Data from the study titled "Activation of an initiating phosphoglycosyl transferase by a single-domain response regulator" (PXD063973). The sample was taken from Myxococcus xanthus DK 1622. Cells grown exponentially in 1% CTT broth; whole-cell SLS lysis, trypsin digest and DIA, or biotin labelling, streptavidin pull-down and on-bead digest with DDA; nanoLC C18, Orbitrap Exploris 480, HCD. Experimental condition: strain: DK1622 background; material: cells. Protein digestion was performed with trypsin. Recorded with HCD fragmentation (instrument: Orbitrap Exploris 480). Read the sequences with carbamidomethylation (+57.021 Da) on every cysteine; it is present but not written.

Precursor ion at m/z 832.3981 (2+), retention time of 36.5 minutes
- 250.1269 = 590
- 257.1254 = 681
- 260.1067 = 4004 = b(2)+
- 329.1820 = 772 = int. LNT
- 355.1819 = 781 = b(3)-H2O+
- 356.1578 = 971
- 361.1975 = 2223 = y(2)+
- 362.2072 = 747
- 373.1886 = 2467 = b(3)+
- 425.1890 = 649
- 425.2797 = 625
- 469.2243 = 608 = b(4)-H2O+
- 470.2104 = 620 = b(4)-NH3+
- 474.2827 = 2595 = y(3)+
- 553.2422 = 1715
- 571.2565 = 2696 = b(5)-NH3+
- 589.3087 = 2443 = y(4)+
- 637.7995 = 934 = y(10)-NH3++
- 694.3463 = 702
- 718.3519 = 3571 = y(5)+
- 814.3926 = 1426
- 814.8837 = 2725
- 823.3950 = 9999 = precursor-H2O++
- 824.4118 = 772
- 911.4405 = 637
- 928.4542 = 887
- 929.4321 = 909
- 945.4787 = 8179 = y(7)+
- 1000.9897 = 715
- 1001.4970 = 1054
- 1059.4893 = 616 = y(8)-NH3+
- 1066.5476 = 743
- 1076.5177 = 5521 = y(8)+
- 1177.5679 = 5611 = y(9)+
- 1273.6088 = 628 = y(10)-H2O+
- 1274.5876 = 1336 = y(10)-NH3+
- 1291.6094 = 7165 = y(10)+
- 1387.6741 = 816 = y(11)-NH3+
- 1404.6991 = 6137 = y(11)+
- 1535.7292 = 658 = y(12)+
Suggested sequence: QMLNTMNLEDLWR
Chance of being right: 99%
Close rivals: none close
Modifications: none | Precursor mass error: -2.5 ppm | Matched intensity: 81% | Species: Myxococcus xanthus | Precursor neutral mass: 1662.782 Da | Peptide ends: one end was not made by the enzyme | Residues whose order the peaks leave open: N7-L8, W12-R13